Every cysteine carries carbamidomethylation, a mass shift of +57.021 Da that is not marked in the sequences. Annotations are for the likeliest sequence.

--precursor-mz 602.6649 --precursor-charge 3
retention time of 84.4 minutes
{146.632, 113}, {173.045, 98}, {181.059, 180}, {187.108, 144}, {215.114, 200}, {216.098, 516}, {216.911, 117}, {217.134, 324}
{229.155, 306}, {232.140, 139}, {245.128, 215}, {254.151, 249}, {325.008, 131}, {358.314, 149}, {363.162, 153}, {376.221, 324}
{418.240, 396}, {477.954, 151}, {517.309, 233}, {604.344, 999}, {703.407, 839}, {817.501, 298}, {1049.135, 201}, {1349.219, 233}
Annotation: y2 at 232.140; y4 at 418.240; y5 at 517.309; y6 at 604.344; y7 at 703.407; b2 at 216.098; b3 at 363.162; y2-NH3 at 215.114; int. VS at 187.108
Proposed sequence: SQFVSGLEAAIVSVSVGR - 0.90
Modified residues: none
Molecular formula: C79H132N22O26
Species: Madurella mycetomatis
Precursor neutral mass: 1804.973 Da
Residues the ladder does not order: S1-Q2, V4-I11, S15-V16, G17-R18

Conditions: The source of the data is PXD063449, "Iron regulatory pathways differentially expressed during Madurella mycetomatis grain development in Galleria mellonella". The sample is from Madurella mycetomatis. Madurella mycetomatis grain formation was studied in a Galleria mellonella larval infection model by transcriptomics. Sample details: strain: MM55; material: mycelia; treatment: iron limitation; time: 7 days; medium: iron-deplete yeast nitrogen base with glucose and glutamine, pH 6.5; extract: SDS lysate, FASP tryptic digest. The protease here was trypsin. The spectra come from Q Exactive, and fragmentation was by HCD.